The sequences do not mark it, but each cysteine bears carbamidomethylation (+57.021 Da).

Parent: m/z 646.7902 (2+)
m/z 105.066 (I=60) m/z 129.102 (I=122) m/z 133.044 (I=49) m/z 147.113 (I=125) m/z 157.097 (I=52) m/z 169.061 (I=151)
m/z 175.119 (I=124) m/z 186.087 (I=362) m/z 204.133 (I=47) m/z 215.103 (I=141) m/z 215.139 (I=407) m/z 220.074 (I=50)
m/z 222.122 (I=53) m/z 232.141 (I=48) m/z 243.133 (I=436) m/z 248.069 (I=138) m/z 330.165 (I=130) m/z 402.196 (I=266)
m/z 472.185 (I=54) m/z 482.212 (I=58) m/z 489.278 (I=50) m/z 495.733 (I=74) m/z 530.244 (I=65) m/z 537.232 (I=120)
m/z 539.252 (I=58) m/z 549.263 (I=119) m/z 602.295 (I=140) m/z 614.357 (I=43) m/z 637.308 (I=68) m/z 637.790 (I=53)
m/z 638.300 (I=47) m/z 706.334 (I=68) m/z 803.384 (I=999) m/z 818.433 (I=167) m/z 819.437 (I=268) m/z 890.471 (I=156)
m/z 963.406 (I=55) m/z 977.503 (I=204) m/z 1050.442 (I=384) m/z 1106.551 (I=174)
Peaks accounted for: {"immonium C(cam)": 133.044, "y1": 175.119, "a2": 215.139, "int SC-CO": 220.074, "b2": 243.133, "int SC": 248.069, "b3": 330.165, "y7++": 402.196, "b4-H2O": 472.185, "y8++": 482.212, "y4": 489.278, "precursor-H2O++": 637.790, "y6": 706.334, "y7": 803.384, "y8": 963.406, "y9": 1050.442}
Hits:
#1 LESCPGCSLNR (near certain)
Modified residues: only the fixed ones | Chemical formula: C50H85N17O19S2 | Calculated monoisotopic mass: 1291.5649 Da | Precursor mass error: +0.7 ppm | Explained intensity: 54% | Bond coverage: 6 of 10 | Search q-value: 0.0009 | Source protein: Selenoprotein M (PSYICH_LOCUS3945, A0A9P0CHK3) | Organism: Psylliodes chrysocephalus | Observed mass: 1291.566 Da

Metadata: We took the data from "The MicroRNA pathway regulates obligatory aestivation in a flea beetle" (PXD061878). Derived from Psylliodes chrysocephalus. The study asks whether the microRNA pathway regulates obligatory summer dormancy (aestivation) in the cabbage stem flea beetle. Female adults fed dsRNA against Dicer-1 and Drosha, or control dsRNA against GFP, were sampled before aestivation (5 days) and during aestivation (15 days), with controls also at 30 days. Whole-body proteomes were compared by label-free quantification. Sample details: material: whole body, adult females (pool of 4). The proteins underwent trypsin digestion. Spectra from Q Exactive, fragmentation method HCD.